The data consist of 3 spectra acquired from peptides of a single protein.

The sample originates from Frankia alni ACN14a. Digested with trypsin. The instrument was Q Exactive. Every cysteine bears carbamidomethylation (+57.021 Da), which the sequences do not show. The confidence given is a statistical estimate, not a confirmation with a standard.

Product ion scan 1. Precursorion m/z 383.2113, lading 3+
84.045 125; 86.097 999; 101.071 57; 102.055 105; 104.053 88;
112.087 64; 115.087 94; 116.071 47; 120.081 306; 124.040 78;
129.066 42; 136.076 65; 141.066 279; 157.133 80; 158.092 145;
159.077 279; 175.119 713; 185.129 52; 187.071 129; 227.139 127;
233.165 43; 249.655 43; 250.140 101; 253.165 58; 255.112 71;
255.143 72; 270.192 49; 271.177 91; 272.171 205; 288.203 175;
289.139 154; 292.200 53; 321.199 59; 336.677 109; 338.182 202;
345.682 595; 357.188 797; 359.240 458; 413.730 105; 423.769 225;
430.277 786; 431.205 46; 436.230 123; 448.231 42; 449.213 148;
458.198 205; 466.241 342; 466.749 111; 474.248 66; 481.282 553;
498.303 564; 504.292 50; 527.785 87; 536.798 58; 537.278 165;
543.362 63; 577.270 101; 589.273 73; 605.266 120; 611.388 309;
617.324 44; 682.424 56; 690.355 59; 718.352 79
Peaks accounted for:
y1 175.119
y2 288.203
y3 359.240
y4 430.277
y5 543.362
y7^2 423.769
y8^2 481.282
b2 187.071
b4 458.198
b5 605.266
b6 718.352
y1-17 158.092
y2-17 271.177
y9-18^2 536.798
a2 159.077
a5 577.270
a6 690.355
int LA-28 157.133
int LA 185.129
immonium E-18 84.045
immonium L/I 86.097
immonium E 102.055
immonium R-17 112.087
immonium F 120.081
Call: GEDRFLAALR
P(correct): 0.99
Looks chimeric with: LRLDLAQYR/3 at m/z 383.22, with b2 270.192, y2 338.182, y3 466.241, b4 498.303, y4 537.278, b5 611.388, b6 682.424

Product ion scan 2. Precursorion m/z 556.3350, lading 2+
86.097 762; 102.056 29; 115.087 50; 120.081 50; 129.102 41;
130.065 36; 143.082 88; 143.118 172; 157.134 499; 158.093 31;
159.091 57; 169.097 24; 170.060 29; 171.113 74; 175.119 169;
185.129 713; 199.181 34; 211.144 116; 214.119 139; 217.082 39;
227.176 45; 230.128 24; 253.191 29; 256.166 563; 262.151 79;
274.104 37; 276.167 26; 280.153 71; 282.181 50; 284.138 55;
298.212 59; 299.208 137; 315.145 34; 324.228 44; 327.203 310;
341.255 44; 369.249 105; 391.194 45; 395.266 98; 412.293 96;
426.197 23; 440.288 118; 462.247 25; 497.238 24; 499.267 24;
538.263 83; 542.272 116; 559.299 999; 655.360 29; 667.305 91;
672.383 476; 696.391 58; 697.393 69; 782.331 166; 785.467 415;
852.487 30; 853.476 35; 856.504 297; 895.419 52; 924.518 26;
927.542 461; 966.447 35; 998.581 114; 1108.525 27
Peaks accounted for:
y1 175.119
y2 276.167
y3 462.247
y4 559.299
y5 672.383
y6 785.467
y7 856.504
y8 927.542
y9 998.581
b2 185.129
b3 256.166
b4 327.203
b5 440.288
y1-17 158.093
y4-17 542.272
y5-17 655.360
a2 157.134
a4 299.208
a5 412.293
int AA-28 115.087
int AA 143.082
int LL-28 199.181
int LP 211.144
int AAA 214.119
int LL 227.176
int PW 284.138
int ALL 298.212
int LLP 324.228
int AALL 369.249
int ALLP 395.266
immonium L/I 86.097
immonium W 159.091
Call: LAAALLPWTR
P(correct): 0.99

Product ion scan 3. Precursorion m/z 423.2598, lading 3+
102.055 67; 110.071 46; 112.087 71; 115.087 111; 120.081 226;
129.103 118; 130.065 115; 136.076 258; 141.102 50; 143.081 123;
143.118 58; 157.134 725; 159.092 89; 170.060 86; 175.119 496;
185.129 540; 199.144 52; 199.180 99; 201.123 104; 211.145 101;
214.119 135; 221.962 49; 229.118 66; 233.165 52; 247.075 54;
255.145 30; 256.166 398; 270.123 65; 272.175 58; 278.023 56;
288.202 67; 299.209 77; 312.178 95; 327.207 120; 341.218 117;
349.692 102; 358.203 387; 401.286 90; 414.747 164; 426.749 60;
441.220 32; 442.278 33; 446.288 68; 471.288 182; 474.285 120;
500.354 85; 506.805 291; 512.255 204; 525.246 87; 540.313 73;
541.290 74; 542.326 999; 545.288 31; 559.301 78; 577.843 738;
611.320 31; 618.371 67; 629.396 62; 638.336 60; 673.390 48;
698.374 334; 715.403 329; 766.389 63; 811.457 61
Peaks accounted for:
y1 175.119
y5 715.403
y5^2 358.203
y6^2 414.747
y7^2 471.288
y8^2 506.805
y9^2 542.326
y10^2 577.843
b2 185.129
b3 256.166
b4 327.207
y5-17 698.374
y5-17^2 349.692
y6-17 811.457
a2 157.134
a4 299.209
int AA-28 115.087
int AA 143.081
int LP 211.145
int AAA 214.119
int PWTR 541.290
immonium R-17 112.087
immonium W 159.092
Call: LAAALLPWTRR
P(correct): 0.99

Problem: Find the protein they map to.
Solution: Glutathionylspermidine synthase pre-ATP-grasp-like domain-containing protein (FRAAL4660, Q0RGT4).

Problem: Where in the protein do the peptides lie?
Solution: GEDRFLAALR (165-174), LAAALLPWTR (314-323), LAAALLPWTRR (314-324).

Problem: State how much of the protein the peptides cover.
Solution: 21 of its 454 residues (5%).